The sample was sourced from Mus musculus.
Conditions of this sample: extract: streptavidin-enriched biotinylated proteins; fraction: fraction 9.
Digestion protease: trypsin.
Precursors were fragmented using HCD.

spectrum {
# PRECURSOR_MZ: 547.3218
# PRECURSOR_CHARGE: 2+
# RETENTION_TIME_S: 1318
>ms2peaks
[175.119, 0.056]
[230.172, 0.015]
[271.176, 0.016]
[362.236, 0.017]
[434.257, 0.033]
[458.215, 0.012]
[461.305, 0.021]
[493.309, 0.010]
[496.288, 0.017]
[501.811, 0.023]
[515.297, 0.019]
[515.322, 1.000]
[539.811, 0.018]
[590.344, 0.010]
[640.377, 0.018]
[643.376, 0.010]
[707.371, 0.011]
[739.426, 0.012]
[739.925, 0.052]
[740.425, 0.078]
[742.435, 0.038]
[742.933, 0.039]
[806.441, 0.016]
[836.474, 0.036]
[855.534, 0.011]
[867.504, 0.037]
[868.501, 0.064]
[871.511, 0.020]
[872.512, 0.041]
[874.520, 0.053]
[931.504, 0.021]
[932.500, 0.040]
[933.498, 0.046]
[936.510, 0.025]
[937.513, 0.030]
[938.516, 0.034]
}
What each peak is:
y1 +R: 175.119
b1 +(+304.21)-G: 362.236
b4 +PM(+15.99)T: 707.371
b5 +V: 806.441
y2-NH3: 271.176
b4-CH4SO: 643.376
parent-CH4SO^2: 515.322
Peptide matches:
#1 (+304.21)-GPM(+15.99)TVLR, probability 0.90
PTMs: a TMTpro tag on the N-terminus and oxidation on M3
Calculated monoisotopic mass: 1092.6286 Da
Precursor error: +0.4 ppm
Share of listed intensity explained: 56%
Cleavages seen: 4 of 6
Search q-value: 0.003
Protein: Gamma-aminobutyric acid receptor subunit alpha-1 (Gabra1, P62812)
Taxon: Mus musculus